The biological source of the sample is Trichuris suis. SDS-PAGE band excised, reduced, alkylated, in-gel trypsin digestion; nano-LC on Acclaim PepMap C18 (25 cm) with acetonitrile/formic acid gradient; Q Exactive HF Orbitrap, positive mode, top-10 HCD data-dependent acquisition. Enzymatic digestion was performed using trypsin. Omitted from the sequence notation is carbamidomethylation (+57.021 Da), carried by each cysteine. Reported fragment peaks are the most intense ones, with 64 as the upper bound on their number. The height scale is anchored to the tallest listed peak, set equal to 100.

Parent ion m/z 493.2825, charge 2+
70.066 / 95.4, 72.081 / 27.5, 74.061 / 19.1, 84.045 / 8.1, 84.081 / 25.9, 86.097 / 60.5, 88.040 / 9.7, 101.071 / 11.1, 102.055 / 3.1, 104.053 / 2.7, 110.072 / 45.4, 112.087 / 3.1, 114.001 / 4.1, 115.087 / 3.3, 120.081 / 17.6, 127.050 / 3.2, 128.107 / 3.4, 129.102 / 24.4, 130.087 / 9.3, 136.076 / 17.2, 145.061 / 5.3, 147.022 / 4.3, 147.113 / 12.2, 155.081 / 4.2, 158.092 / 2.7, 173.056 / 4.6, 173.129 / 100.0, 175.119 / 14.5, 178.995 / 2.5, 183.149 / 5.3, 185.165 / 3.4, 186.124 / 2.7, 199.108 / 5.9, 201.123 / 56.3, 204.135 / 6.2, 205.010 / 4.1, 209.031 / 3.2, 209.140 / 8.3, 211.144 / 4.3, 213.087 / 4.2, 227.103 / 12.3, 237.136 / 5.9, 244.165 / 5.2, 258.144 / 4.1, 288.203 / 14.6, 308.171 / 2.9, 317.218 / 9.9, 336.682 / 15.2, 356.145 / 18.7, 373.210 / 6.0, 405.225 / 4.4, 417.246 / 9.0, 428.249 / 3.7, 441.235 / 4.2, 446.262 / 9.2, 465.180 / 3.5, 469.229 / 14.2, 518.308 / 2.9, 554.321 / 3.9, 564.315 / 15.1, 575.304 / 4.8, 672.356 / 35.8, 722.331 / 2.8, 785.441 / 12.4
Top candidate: TVLPEELGK [0.99]
Mods: none
Monoisotopic mass: 984.5492 Da
Explained intensity: 69%
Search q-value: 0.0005
Precursor neutral mass: 984.550 Da
Interpreted peaks:
m/z 70.066: imm. P
m/z 72.081: imm. V
m/z 74.061: a1
m/z 84.045: imm. E-H2O
m/z 84.081: imm. K-NH3
m/z 86.097: imm. L/I
m/z 102.055: imm. E
m/z 129.102: y1-H2O
m/z 130.087: y1-NH3
m/z 147.113: y1
m/z 173.129: a2
m/z 183.149: int LP-CO
m/z 186.124: y2-H2O
m/z 199.108: int PE-CO
m/z 201.123: b2
m/z 204.135: y2
m/z 211.144: int LP
m/z 227.103: int PE
m/z 317.218: y3
m/z 336.682: y6 2+
m/z 356.145: int PEE
m/z 428.249: y4-H2O
m/z 446.262: y4
m/z 469.229: int LPEE
m/z 575.304: y5
m/z 672.356: y6
m/z 785.441: y7